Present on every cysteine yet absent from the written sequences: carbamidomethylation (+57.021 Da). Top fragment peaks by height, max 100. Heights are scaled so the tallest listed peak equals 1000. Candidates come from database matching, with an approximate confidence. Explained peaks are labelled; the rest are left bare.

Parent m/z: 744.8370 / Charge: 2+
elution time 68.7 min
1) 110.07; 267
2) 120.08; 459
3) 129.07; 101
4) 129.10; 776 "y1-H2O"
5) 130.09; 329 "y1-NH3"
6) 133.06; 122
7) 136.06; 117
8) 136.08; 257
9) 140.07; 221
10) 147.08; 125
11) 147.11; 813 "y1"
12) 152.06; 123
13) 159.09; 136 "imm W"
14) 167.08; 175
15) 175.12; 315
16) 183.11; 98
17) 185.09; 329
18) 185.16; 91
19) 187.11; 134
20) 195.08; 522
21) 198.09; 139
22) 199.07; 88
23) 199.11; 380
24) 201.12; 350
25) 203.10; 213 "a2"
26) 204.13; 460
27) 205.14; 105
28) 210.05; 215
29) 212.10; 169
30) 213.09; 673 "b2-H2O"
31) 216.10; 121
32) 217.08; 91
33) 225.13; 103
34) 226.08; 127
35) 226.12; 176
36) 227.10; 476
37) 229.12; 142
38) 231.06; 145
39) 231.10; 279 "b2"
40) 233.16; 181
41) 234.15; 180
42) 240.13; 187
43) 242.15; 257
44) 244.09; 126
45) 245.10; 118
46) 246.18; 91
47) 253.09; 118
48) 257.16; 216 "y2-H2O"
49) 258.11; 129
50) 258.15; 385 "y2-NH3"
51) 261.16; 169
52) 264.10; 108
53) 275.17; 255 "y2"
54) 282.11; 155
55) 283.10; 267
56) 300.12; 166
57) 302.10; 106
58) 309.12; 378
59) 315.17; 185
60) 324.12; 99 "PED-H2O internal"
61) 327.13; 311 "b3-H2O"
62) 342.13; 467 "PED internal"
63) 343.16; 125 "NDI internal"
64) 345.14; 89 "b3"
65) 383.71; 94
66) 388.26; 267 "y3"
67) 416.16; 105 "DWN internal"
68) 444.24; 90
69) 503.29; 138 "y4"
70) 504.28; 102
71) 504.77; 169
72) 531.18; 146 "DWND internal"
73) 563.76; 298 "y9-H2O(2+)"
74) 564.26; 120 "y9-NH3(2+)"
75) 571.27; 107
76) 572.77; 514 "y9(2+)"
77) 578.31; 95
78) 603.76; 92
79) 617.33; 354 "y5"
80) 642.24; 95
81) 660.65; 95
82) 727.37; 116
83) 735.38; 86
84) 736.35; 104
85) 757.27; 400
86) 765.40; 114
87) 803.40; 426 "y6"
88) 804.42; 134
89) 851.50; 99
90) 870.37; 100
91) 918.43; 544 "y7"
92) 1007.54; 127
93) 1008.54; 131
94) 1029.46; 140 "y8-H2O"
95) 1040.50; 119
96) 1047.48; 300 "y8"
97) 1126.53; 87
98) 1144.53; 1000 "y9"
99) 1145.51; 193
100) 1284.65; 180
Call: ETNPEDWNDIQK (99%)
Elemental formula: C63H93N17O25 | Theoretical neutral mass: 1487.6529 Da | Mass error: +4.4 ppm | Matched intensity: 43% | Cleavages seen: 10 of 11 | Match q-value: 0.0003 | Organism: Caenorhabditis elegans | Order not fixed by the main ion series: E1-T2

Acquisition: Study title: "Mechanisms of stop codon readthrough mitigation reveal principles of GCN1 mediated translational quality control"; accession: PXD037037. Organisms in this study: Caenorhabditis elegans and Homo sapiens. The digestion used trypsin. Tandem mass spectra were obtained on Q Exactive HF by means of HCD fragmentation.